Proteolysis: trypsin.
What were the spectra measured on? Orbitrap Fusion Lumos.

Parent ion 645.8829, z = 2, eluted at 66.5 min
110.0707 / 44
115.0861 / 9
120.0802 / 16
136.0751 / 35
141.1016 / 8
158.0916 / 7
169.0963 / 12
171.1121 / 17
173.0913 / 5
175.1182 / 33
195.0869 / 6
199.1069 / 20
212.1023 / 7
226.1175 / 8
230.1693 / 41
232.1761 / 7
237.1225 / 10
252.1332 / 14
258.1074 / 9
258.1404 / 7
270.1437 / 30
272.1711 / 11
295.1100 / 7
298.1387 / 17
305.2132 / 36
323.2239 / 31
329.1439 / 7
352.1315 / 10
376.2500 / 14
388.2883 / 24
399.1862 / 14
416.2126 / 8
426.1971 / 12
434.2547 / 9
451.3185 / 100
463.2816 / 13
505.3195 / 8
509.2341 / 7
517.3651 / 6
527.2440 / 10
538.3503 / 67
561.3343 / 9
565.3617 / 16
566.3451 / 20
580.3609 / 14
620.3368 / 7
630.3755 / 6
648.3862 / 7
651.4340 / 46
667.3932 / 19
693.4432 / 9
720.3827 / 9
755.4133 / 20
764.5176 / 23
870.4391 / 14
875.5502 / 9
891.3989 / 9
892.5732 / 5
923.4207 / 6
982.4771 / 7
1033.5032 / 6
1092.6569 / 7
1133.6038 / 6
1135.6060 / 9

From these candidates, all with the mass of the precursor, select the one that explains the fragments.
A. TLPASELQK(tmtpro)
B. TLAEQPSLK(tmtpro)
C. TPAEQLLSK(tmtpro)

TPAEQLLSK(tmtpro), labeled C. A count of matched b and y ions gives 1 for A, 2 for B and 10 for C.

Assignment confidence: very high, 99%
Assignments: {"y1": 451.32, "y2": 538.35, "y3": 651.43, "y4": 764.52, "y5": 892.57, "y7": 1092.66, "b2": 199.11, "b3": 270.14, "b4": 399.19, "b5": 527.24, "y5-NH3": 875.55, "b3-H2O": 252.13, "b5-H2O": 509.23, "a2": 171.11, "internal-PAE": 298.14, "internal-AEQ": 329.14, "internal-PAEQ": 426.20, "tag ion": 305.21}